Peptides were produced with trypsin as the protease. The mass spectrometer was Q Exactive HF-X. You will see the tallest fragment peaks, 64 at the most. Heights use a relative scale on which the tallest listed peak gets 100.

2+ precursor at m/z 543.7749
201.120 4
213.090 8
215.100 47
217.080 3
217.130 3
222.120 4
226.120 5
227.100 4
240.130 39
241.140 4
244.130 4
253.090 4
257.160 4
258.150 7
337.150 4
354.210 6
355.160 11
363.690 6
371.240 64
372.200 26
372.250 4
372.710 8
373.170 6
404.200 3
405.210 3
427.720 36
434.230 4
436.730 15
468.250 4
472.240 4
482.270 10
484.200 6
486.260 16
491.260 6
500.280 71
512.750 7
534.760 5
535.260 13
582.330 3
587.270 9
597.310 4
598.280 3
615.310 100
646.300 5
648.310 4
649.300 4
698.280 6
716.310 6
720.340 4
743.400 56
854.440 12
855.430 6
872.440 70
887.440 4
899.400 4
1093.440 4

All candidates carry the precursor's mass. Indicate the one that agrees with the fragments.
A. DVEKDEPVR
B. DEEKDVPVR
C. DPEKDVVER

DVEKDEPVR, listed as A.

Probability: 0.99
What each peak is: 615.310 is y5; 500.280 is y4; 872.440 is y7; 371.240 is y3; 743.400 is y6; 215.100 is b2; 427.720 is y7-H2O²⁺; 372.200 is y6²⁺; 486.260 is y8²⁺; 436.730 is y7²⁺; 535.260 is p-NH3²⁺; 854.440 is y7-H2O; 355.160 is EKD-H2O internal; 482.270 is y4-H2O; 587.270 is b5; 354.210 is y3-NH3; 373.170 is EKD internal; 716.310 is b6; 855.430 is y7-NH3; 363.690 is y6-NH3²⁺; 534.760 is p-H2O²⁺; 257.160 is y2-NH3; 244.130 is KD internal; 227.100 is EP internal; 472.240 is b4; 597.310 is y5-H2O; 598.280 is y5-NH3